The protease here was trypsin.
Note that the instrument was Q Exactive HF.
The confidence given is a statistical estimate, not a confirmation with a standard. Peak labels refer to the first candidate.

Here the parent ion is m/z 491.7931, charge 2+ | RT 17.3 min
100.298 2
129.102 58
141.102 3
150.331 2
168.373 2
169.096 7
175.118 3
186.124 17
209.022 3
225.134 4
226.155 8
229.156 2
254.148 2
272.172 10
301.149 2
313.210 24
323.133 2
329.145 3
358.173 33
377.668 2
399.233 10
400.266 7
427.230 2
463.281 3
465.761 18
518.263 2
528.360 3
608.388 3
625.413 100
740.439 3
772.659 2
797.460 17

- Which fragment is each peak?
  175.118 = y1 +R | 272.172 = y2 +P | 400.266 = y3 +K | 528.360 = y4 +K | 625.413 = y5 +P | 313.210 = y5^2+ | 740.439 = y6 +D | 797.460 = y7 +G | 399.233 = y7^2+ | 463.281 = y8^2+ +K | 186.124 = b2 +GK | 358.173 = b4 +GD | 608.388 = y5-NH3 | 169.096 = b2-NH3 | 225.134 = b3-H2O | 226.155 = int PK | 301.149 = int KGD

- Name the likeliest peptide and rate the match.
  GKGDPKKPR (confidence 99%)

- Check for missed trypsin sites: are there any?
  Missed cleavage count: 2; located after K2 and K6.

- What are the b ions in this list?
  b2 and b4.